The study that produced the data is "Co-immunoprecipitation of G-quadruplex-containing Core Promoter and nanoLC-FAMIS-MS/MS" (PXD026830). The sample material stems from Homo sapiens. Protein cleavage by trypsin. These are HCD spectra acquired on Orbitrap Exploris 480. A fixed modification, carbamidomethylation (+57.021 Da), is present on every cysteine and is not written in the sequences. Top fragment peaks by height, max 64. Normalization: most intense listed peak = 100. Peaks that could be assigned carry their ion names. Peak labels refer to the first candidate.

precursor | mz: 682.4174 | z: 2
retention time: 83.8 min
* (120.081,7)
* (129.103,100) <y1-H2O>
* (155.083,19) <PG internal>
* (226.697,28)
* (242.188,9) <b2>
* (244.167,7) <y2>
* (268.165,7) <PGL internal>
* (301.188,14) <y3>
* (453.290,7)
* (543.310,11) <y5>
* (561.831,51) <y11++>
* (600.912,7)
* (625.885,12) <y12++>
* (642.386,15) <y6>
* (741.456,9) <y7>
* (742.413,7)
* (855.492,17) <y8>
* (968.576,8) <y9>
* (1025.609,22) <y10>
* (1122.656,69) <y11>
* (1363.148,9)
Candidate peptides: {"LKPGLNVVLEGPK": 0.99}
PTMs: none
Explained intensity: 85%
Backbone bonds with an ion: 10 of 12
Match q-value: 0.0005
Protein: Probable rRNA-processing protein EBP2 (EBNA1BP2, Q99848)
Position in protein: 32-44
Specificity: one end was not made by the enzyme
Order not fixed by the main ion series: L9-E10, P12-K13